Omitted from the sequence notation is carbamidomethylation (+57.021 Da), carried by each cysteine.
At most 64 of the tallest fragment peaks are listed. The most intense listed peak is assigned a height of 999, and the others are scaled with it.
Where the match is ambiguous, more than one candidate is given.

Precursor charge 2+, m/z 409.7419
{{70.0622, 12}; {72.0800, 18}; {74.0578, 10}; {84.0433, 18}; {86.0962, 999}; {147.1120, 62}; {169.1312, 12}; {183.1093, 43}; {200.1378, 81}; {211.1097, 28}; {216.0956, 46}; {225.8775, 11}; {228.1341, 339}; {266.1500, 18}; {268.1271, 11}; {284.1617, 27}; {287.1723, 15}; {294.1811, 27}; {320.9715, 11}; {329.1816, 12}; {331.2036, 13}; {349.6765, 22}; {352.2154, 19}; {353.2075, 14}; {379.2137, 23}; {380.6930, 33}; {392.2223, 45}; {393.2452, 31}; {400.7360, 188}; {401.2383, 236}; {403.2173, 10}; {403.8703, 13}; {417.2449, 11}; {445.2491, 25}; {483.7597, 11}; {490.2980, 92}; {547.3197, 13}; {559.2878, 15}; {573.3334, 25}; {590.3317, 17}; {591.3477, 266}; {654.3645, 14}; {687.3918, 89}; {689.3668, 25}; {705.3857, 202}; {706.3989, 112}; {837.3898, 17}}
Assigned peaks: 70.06: immonium P, 72.08: immonium V, 86.10: immonium L/I, 147.11: y1, 200.14: a2, 211.11: b2-NH3, 216.10: internal NT, 228.13: b2, 287.17: y5-H2O^2, 294.18: y2, 329.18: b3, 393.25: y3, 400.74: precursor-H2O^2, 490.30: y4, 573.33: y5-H2O, 591.35: y5, 654.36: b6-H2O, 687.39: y6-H2O, 705.39: y6
Leading candidate: INTPVFK
Confidence: firm
Modified residues: none
Formula: C39H63N9O10
Monoisotopic mass: 817.4698 Da
Error: -0.7 ppm
Neutral mass: 817.469 Da
Stretches of unproven order: none

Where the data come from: Proteolysis: trypsin. Which fragmentation method? CID.